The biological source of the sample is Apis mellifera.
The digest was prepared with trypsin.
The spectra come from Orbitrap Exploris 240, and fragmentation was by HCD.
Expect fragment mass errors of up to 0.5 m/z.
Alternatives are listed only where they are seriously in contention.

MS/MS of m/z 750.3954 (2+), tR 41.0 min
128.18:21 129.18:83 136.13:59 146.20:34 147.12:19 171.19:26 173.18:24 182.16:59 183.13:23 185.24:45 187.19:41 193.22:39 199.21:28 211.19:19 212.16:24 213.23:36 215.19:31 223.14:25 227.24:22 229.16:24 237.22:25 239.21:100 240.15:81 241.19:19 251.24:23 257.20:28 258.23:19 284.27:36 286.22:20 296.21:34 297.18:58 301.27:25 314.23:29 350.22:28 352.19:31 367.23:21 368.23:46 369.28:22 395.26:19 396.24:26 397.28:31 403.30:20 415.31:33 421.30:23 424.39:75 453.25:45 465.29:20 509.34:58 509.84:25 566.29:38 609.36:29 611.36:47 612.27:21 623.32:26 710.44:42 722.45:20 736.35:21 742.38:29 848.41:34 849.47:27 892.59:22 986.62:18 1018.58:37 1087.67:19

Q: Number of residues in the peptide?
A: The peptide is 14 residues long.

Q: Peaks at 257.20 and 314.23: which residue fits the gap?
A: Between the peaks lies a gap of 57.03, matching glycine (G), for which the residue mass is 57.02.

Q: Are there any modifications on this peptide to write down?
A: Nope.

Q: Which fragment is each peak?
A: 136.13 is imm Y | 182.16 is y1 | 229.16 is a2 | 239.21 is y2 | 257.20 is b2 | 286.22 is a3 | 296.21 is b3-H2O | 297.18 is b3-NH3 | 314.23 is b3 | 352.19 is y3 | 395.26 is b4-H2O | 396.24 is b4-NH3 | 465.29 is y4 | 611.36 is b6-H2O | 710.44 is b7-H2O | 986.62 is y9 | 1087.67 is y10

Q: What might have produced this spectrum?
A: QQGVTDVHIGLIGY
Conf.: near certain, 99%
Lower-ranked matches: n/a

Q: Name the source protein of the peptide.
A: Apolipophorins (LOC408961, A0A7M7SQ18), residues 3112 to 3125.

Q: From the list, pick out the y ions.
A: y1, y2, y3, y4, y9 and y10.

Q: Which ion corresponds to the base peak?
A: It is y2 at m/z 239.21: the last 2 residues (GY), charge 1+.

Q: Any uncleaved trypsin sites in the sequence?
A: None present.